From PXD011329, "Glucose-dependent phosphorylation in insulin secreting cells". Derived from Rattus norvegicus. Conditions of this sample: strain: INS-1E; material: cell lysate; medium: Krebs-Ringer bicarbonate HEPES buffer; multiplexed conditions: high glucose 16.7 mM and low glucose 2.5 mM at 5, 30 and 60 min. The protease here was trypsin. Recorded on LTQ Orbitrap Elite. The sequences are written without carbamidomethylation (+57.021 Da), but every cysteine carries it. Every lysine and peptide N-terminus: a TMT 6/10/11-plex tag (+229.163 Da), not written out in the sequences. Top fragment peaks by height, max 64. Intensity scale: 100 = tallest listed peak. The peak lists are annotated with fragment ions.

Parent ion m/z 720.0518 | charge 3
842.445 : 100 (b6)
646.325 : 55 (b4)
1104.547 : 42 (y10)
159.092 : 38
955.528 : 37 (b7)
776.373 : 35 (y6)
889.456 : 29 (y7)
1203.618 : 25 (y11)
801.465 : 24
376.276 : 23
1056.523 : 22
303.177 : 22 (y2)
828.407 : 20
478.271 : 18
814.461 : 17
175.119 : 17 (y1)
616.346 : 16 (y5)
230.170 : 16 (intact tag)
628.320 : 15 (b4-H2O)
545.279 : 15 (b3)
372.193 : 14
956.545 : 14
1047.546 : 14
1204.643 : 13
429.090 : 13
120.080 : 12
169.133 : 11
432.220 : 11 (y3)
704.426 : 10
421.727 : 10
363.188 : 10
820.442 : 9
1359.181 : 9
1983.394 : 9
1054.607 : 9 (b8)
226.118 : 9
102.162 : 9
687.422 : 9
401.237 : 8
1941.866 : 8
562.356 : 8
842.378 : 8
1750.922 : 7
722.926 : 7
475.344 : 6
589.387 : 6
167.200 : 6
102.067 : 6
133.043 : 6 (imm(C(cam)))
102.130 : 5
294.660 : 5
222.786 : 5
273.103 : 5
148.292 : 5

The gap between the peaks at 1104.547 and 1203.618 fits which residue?
Observed 99.071, residue mass 99.068, matched to valine (V).

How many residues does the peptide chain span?
18 amino acid residues.

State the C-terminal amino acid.
Arginine [R].

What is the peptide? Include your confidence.
1. GEETPVIVGSALCALEQR	0.99